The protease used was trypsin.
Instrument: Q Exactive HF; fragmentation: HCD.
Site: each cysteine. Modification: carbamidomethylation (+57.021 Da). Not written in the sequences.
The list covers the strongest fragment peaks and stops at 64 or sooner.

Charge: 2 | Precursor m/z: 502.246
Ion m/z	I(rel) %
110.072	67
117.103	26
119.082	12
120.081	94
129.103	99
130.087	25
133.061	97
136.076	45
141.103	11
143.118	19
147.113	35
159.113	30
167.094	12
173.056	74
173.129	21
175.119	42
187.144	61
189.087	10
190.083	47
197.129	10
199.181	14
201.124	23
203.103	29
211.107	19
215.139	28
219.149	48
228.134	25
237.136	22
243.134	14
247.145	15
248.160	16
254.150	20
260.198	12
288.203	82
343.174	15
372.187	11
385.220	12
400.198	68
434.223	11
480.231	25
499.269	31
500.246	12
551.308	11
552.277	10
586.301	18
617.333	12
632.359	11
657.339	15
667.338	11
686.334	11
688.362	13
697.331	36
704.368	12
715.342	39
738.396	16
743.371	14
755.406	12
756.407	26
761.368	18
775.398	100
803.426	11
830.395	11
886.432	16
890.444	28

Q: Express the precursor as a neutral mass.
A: Taking the proton mass 1.00728 off the m/z and then multiplying by 2 gives 1002.477 Da.

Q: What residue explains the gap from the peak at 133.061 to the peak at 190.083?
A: The gap comes to 57.022. The residue that fits is glycine (G), residue mass 57.021.

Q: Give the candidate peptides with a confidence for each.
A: YVHVSEVGN (confident, 99%)

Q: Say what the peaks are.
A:
y1: 133.061
y2: 190.083
b3: 400.198
b4: 499.269
b5: 586.301
b6: 715.342
y2-NH3: 173.056
b6-H2O: 697.331
immonium H: 110.072
immonium Y: 136.076

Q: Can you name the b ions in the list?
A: b3, b4, b5 and b6.

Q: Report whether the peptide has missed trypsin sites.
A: No missed cleavages.

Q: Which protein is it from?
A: Fatty acid synthase subunit alpha (FAS2, P19097), residues 1237 to 1245.

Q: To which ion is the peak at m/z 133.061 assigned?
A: Ion y1 is the peak at m/z 133.061: the last residue (N), charge 1+.